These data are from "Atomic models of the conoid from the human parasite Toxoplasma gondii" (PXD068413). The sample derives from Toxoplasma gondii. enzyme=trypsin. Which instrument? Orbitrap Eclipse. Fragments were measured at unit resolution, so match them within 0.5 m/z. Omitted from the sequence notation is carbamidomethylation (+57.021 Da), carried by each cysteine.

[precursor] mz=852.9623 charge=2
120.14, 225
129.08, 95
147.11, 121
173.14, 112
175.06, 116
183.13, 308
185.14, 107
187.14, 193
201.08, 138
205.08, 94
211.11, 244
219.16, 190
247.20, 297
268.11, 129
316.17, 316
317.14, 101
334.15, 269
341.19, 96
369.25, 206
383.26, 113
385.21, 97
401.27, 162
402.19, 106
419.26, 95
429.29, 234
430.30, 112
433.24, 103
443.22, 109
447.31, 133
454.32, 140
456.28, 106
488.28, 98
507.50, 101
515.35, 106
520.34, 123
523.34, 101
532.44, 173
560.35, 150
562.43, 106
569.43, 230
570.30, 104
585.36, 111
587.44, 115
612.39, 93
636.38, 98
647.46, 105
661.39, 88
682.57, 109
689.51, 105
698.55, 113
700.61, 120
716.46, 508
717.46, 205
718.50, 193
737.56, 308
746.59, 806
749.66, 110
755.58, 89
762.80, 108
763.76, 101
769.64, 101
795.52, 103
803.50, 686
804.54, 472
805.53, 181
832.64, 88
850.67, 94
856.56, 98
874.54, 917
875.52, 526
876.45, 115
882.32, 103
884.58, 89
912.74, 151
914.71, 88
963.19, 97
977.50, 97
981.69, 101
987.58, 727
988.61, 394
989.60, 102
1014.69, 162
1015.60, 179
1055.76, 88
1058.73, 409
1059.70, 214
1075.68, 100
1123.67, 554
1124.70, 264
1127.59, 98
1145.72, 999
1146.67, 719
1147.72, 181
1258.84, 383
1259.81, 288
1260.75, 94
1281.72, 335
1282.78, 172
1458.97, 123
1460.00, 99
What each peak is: y11 at 1145.72, y8 at 874.54, y9 at 987.58, y11 13C at 1146.67, y7 at 803.50, y8 13C at 875.52, y6 at 716.46, y10 at 1058.73, y9 13C at 988.61, y12 at 1258.84, b3-H2O at 316.17, b2 at 247.20, y12 13C at 1259.81, b3 at 334.15, y10 13C at 1059.70, y6 13C at 717.46, b7 at 718.50, a2 at 219.16, a5 at 532.44, b5 at 560.35, b4 at 447.31, y14 at 1458.97, y4 at 520.34, b6 at 647.46, y3 at 433.24, y14 13C at 1460.00, y8-H2O at 856.56, b9-H2O at 884.58
Best match: FVSLLSALASPVSEER
Probability correct: 99%
Also possible: none
Mods: none | Formula: C76H125N19O25 | Mass error: +0.4 ppm | Share of listed intensity explained: 46% | Bond coverage: 11 of 15 | Protein match: Glycosyltransferase family protein (TGME49_266320, S8EZ51) | Location: 475-490 | Taxon: Toxoplasma gondii | Measured neutral mass: 1703.910 Da | Stretches of unproven order: F1-V2, P11-V12, E14-R16